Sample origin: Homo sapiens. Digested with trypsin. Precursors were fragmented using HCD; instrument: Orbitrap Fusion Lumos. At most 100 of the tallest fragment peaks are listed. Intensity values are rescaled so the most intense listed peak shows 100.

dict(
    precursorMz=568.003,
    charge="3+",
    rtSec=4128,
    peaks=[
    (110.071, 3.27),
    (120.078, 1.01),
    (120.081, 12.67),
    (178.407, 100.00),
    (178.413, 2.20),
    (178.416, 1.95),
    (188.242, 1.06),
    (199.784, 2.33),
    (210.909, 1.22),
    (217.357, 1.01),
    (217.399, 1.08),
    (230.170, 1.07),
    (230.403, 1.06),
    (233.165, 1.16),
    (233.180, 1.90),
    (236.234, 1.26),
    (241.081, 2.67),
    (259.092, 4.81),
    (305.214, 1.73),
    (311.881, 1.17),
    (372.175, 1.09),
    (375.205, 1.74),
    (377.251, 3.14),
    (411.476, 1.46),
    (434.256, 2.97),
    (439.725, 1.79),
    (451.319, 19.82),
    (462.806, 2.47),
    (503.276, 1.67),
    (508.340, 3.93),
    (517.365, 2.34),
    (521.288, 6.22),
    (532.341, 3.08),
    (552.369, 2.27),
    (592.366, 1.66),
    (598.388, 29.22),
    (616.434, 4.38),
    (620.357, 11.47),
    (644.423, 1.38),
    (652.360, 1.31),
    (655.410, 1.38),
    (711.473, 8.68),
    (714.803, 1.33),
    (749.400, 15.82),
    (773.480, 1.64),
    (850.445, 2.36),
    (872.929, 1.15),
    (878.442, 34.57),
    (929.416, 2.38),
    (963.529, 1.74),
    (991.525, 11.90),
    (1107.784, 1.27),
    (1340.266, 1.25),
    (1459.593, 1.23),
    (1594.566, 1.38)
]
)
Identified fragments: 451.319 [y1 +K[TMTpro]]; 598.388 [y2 +F]; 711.473 [y3 +L]; 434.256 [b1 +[TMTpro]-E]; 521.288 [b2 +S]; 620.357 [b3 +V]; 749.400 [b4 +E]; 878.442 [b5 +E]; 991.525 [b6 +L]; 503.276 [b2-H2O]; 592.366 [a3]; 850.445 [a5]; 963.529 [a6]; 241.081 [internal EE-H2O]; 259.092 [internal EE]; 372.175 [internal EEL]; 120.081 [immonium F]; 305.214 [tag ion]
Assignment: [TMTpro]-ESVEELLFK[TMTpro]
Match confidence: very high
Could also be: none close
Formula: C66[13C]14H130N12[15N]4O23
Calculated monoisotopic mass: 1700.9846 Da
Backbone bonds with an ion: 8 of 8
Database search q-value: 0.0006
Protein: Cytoplasmic dynein 2 heavy chain 1 (DYNC2H1, Q8NCM8)
Organism: Homo sapiens
Measured neutral mass: 1700.987 Da
Order not fixed by the main ion series: none